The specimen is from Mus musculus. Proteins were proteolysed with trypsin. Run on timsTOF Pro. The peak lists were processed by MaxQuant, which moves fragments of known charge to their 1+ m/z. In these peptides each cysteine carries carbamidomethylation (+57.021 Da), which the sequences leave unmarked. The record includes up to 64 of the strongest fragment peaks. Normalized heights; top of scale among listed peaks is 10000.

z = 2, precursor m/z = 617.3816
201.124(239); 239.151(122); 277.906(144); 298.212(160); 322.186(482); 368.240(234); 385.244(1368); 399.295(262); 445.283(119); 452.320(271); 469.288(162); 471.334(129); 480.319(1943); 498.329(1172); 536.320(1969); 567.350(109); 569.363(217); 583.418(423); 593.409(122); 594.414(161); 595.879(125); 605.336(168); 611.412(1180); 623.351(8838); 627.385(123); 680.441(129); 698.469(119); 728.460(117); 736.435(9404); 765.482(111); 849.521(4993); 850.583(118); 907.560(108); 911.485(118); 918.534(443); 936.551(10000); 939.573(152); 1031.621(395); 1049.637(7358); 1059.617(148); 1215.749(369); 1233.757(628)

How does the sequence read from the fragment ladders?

The precursor ion (m/z 617.3816, charge 2+) has a neutral mass of 1232.749 Da.

Beginning at water plus a proton (19.018), read the y ions from the C-terminus:
y2 322.186: +303.168 = a gap (could be F + R, in either order)
y(n) 536.320: +214.134 = a gap (could be L/I + T, in either order)
y(n) 623.351: +87.031 = S
y(n) 736.435: +113.084 = L/I
y(n) 849.521: +113.086 = L/I
y(n) 936.551: +87.030 = S
y(n) 1049.637: +113.086 = L/I
Subtract the last y ion from the whole peptide (MH+): 184.12 = a gap (could be A + L/I, in either order)

Beginning at a proton (1.007), read the b ions from the N-terminus:
b(n) 298.212: +297.205 = a stretch of undetermined residues
b(n) 385.244: +87.032 = S
b(n) 498.329: +113.085 = L/I
b(n) 611.412: +113.083 = L/I

Reading, N- to C-terminus: [184.12 Da]LSLLS[214.134 Da][303.168 Da] (unresolved stretches are given as masses). I and L are not distinguished.

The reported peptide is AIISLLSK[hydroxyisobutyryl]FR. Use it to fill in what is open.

- AI: calculated 184.121, observed 184.12
- K[hydroxyisobutyryl]: calculated 214.132, observed 214.134
- FR: calculated 303.170, observed 303.168
Peptide mass: 1232.749 Da (calculated).

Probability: 90%
Peak assignments: [(201.124, "int IS"), (298.212, "b3"), (322.186, "y2"), (385.244, "b4"), (480.319, "b5-18"), (498.329, "b5"), (536.320, "y3"), (583.418, "a6"), (605.336, "y4-18"), (611.412, "b6"), (623.351, "y4"), (680.441, "b7-18"), (736.435, "y5"), (849.521, "y6"), (918.534, "y7-18"), (936.551, "y7"), (1031.621, "y8-18"), (1049.637, "y8"), (1233.757, "precursor")]